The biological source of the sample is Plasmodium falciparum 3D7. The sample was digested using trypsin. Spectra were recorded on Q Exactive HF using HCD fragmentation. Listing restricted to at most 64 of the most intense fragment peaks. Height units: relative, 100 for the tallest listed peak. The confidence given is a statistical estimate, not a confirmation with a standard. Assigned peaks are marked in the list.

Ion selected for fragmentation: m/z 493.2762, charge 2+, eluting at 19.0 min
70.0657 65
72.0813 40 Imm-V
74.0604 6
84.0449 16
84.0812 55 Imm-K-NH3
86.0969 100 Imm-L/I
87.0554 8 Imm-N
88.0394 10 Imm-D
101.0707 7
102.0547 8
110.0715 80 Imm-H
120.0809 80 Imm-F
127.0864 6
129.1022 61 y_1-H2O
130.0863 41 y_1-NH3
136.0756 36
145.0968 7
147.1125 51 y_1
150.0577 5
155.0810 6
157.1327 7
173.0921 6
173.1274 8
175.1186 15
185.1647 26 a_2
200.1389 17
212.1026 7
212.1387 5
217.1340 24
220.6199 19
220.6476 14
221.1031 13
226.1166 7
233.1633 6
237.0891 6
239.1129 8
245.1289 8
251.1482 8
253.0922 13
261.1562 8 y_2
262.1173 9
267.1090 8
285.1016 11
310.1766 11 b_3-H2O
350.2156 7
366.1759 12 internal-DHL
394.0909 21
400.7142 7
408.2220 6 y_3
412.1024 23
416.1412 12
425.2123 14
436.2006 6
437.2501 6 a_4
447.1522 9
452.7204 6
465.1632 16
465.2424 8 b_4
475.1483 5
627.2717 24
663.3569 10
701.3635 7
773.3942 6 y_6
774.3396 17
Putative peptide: LVDHLFNK - 0.95
Modifications: none | Mass error: -1.4 ppm | Explained intensity: 52% | Bond coverage: 5 of 7 | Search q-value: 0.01 | Protein match: MA3 domain-containing protein, putative (PF3D7_1457300, Q8IKQ7) | Observed mass: 984.538 Da